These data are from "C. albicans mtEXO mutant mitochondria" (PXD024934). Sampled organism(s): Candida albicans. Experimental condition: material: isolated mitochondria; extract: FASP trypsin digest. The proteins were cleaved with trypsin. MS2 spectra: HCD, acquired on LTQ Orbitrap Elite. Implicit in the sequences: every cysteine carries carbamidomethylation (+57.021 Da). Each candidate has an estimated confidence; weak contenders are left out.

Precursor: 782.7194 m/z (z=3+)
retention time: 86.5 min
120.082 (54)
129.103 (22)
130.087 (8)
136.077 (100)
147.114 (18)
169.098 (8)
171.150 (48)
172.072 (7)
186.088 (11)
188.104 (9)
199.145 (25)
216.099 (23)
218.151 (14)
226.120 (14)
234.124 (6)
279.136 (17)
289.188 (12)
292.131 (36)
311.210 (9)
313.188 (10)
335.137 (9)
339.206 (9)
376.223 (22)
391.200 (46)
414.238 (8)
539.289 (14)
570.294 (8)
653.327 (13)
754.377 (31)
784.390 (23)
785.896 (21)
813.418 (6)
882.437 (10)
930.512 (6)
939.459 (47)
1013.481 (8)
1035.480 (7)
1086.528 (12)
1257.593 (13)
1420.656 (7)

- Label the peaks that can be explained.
  y(1) (147.114), y(2) (218.151), y(3) (289.188), y(4) (376.223), y(5) (539.289), y(6) (653.327), y(7) (754.377), y(8) (882.437), y(9) (939.459), y(10) (1086.528), y(12) (1257.593), y(13) (1420.656), b(2) (199.145), b(3) (313.188), b(4) (414.238), b(9) (813.418), y(1)-H2O (129.103), y(1)-NH3 (130.087), b(6)-H2O (570.294), a(2) (171.150), internal PA (169.098), internal GN (172.072), internal GQ (186.088), internal NT-CO (188.104), internal NT (216.099), internal PAG (226.120), internal YGN (335.137), internal PAGL (339.206), internal GLYG (391.200), imm. F (120.082), imm. Y (136.077)

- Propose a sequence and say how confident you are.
  VVNTSSPAGLYGNFGQTNYSAAK
Confidence: 99%

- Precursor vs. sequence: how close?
  We calculate m/z 782.7169, so the error is +3.2 ppm.